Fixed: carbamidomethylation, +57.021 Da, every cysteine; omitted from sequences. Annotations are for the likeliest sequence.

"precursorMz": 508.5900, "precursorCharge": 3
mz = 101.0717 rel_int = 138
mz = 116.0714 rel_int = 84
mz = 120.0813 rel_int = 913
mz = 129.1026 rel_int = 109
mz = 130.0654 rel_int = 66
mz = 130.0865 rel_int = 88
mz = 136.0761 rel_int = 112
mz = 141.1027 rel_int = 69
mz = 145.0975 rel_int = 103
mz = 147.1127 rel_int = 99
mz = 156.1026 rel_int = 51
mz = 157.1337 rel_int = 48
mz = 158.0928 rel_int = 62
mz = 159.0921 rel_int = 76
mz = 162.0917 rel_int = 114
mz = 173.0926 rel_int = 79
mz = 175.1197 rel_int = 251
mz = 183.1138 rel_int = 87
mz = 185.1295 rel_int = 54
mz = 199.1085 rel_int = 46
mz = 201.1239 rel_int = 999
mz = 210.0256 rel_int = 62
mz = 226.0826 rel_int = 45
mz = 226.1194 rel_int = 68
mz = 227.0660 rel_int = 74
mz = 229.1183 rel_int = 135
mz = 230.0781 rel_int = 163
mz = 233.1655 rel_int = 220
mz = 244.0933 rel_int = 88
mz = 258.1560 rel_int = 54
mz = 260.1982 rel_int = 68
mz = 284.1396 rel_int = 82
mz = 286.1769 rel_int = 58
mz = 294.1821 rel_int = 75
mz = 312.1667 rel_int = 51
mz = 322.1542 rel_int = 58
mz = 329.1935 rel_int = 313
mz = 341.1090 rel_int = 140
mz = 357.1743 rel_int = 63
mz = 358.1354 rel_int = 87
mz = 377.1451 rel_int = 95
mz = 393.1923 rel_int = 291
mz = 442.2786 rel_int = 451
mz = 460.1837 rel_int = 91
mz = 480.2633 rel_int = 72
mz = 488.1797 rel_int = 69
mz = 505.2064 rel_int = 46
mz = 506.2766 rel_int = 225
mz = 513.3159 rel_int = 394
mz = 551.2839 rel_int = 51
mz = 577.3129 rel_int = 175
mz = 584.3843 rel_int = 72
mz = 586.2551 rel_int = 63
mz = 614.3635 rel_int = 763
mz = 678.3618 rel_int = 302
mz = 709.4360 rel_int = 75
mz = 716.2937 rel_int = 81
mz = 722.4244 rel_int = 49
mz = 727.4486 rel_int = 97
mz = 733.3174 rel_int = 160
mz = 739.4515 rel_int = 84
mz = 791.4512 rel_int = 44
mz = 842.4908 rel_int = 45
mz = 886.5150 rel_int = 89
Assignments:
201.12: a2
120.08: imm. F
614.36: y6-CH4SO
442.28: y4-CH4SO
513.32: y5-CH4SO
329.19: y3-CH4SO
678.36: y6
393.19: y3
175.12: y1
506.28: y4
577.31: y5
230.08: internal DN
733.32: b6
101.07: imm. Q
229.12: b2
145.10: internal TA-CO
727.45: y7-CH4SO
377.15: internal DNF
244.09: internal QD
358.14: internal QDN
716.29: b6-NH3
173.09: internal TA
357.17: b3
586.26: b5
158.09: y1-NH3
286.18: internal LTA
322.15: y2
185.13: internal AL
258.16: y2-CH4SO
157.13: internal AL-CO
505.21: internal QDNF
791.45: y7
Top candidate: DLQDNFLTALAM(+15.99)R - 99%
Modified residues: oxidation on M12
Chemical formula: C65H106N18O22S
Precursor error: +2.1 ppm
Neutral mass: 1522.748 Da

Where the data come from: Species: Homo sapiens. Proteolysis was carried out with trypsin. For these spectra the fragmentation method was HCD.